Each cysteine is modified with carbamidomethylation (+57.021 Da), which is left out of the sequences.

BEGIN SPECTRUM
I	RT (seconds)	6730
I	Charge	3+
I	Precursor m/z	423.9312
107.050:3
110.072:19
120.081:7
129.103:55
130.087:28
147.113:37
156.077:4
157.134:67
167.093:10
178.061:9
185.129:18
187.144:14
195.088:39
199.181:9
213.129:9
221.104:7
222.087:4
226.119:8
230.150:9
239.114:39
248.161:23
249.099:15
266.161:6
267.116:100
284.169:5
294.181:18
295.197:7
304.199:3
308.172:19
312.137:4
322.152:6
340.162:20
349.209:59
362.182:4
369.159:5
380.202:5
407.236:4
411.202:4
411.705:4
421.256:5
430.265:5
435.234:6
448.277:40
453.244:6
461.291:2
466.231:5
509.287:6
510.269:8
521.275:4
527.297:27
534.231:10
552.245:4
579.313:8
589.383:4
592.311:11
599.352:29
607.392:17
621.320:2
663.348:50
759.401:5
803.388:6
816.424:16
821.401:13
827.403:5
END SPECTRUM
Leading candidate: GHLLNKPLLHK
How sure: very high
Modified residues: none | Chemical formula: C59H100N18O13 | Theoretical neutral mass: 1268.7717 Da | Error: +0.0 ppm | Explained intensity: 24% | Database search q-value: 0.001 | Observed mass: 1268.772 Da
Fragment ions: 129.103: y1-H2O, 195.088: b2, 147.113: y1, 130.087: y1-NH3, 110.072: H immonium, 308.172: b3, 607.392: y5, 167.093: a2, 266.161: y2-H2O, 421.256: b4, 284.169: y2, 304.199: y5²⁺

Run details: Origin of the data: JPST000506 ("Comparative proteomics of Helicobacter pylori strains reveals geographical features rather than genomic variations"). Sample details: organism: Helicobacter pylori. Digestion of the proteins employed trypsin.